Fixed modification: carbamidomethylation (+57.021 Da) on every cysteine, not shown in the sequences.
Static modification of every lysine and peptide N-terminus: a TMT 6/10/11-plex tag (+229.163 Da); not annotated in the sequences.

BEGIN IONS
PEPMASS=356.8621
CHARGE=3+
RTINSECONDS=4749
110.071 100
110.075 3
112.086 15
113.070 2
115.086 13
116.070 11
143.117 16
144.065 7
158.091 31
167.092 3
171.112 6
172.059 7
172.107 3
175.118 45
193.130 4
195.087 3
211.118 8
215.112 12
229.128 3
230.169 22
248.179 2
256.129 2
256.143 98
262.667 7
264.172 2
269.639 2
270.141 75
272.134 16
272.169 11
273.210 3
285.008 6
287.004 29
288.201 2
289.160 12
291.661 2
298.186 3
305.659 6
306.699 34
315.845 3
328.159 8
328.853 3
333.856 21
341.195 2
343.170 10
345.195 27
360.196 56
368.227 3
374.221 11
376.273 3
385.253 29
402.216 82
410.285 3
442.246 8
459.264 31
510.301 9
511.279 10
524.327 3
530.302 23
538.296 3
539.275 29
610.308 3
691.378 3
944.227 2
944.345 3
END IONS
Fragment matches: 110.071 -> imm H, 402.216 -> b2, 270.141 -> b3++, 360.196 -> y4, 175.118 -> y1, 459.264 -> y5, 158.091 -> y1-NH3, 539.275 -> b3, 345.195 -> b1, 530.302 -> y6, 230.169 -> cleaved tag, 272.134 -> y3-NH3, 143.117 -> AV-CO internal, 112.086 -> imm R-NH3, 289.160 -> y3, 215.112 -> y2-NH3, 374.221 -> a2, 343.170 -> y4-NH3, 511.279 -> a3, 171.112 -> AV internal, 305.659 -> b4++, 167.092 -> GH-CO internal, 610.308 -> b4, 195.087 -> GH internal
Sequences that fit:
#1 DGHAVAGGR	firm
Modified residues: only the fixed ones | Elemental formula: C41[13C]4H74N15[15N]O14 | Theoretical neutral mass: 1067.5675 Da | Error: -2.8 ppm | Observed mass: 1067.564 Da

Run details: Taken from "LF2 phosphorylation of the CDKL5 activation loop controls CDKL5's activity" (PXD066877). The sample was taken from Chlamydomonas reinhardtii. Recorded for this sample: method: TMT 6-plex, Q Exactive Plus. Proteolytic enzyme: trypsin. Which fragmentation method? HCD.